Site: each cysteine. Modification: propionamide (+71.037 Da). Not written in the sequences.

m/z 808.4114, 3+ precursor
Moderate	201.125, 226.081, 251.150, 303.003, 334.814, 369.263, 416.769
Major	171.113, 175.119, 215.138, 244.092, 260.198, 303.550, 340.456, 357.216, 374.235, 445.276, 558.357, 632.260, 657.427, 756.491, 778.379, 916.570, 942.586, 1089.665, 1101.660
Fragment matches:
260.198,y2 +IK
374.235,y3 +N
445.276,y4 +A
558.357,y5 +L
657.427,y6 +V
756.491,y7 +V
942.586,y9 +SV
1089.665,y10 +F
357.216,y3-17
215.138,internal IT
226.081,internal NE-18
244.092,internal NE
Peptide: EDITM[Oxidation]WEVNEAFSVVVLANIK
Confidence: 90%
PTMs: oxidation on M5
Theoretical neutral mass: 2422.2090 Da
Backbone bonds with an ion: 8 of 20
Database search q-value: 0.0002
Protein match: Acetyl-CoA acetyltransferase, mitochondrial (ACAT1, Q29RZ0)
Protein positions: 340-360
Taxon: Bos taurus
Precursor neutral mass: 2422.212 Da

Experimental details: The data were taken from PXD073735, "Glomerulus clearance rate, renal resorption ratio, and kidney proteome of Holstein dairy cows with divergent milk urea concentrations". The biological material was derived from Bos taurus. Sample conditions: strain: German Holstein; material: kidney cortex and medulla; medium: total mixed ration, 15% crude protein. Proteolysis: trypsin. Instrument: Q Exactive HF.